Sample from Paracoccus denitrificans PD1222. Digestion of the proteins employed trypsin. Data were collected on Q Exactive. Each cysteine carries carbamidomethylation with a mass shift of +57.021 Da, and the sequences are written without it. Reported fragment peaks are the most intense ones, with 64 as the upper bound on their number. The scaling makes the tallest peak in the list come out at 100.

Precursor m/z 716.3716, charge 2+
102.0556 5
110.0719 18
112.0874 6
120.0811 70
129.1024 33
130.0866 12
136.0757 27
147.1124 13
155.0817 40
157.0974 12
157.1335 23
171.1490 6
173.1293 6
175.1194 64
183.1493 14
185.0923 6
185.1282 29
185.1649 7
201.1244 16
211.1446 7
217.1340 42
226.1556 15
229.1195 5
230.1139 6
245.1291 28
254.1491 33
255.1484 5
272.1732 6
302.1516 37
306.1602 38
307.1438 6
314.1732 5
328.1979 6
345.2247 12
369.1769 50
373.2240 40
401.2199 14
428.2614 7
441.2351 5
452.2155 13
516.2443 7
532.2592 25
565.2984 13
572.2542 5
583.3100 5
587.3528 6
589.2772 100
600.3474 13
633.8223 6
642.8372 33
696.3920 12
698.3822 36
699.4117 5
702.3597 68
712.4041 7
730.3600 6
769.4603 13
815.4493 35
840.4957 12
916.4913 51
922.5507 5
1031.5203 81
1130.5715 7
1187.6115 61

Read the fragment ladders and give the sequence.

Taking the precursor at m/z 716.3716 with its charge of 2+, we get a neutral mass of 1430.729 Da.

y ladder (C-terminus first), start = water + proton (19.018):
y1 175.1194: +156.1016 = R
y2 306.1602: +131.0408 = M
y4 532.2592: +226.0990 = possibly E + P
y5 589.2772: +57.0180 = G
y6 702.3597: +113.0825 = L/I
y7 815.4493: +113.0896 = L/I
y8 916.4913: +101.0420 = T
y9 1031.5203: +115.0290 = D
y ion 1187.6115: +156.0912 = possibly R, or G + V
From: last y ion; to: whole peptide (MH+); difference: 244.12 = possibly F + P, or L/I + M

b series, N-terminal residue first, counted from a proton (1.007):
b2 245.1291: +244.1218 = possibly F + P, or L/I + M
b3 302.1516: +57.0225 = G
b4 401.2199: +99.0683 = V
b5 516.2443: +115.0244 = D

From these steps alone: [244.1218]GVDTLLG[226.0990]MR. Read L as L or I.

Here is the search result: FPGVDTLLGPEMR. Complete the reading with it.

- FP: calculated 244.121, observed 244.1218
- PE: calculated 226.095, observed 226.0990
Whole peptide: calculated 1430.723 Da, measured 1430.729.

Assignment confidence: secure, 99%
Ions assigned:
102.0556	immonium E
112.0874	immonium R-17
120.0811	immonium F
129.1024	internal GV-28
155.0817	internal PG
157.0974	internal GV
175.1194	y1
217.1340	a2
245.1291	b2
254.1491	internal PGV
302.1516	b3
306.1602	y2
369.1769	internal PGVD
373.2240	a4
401.2199	b4
516.2443	b5
532.2592	y4
572.2542	y5-17
583.3100	internal PGVDTL
589.2772	y5
642.8372	y12(2+)
702.3597	y6
815.4493	y7
916.4913	y8
1031.5203	y9
1187.6115	y11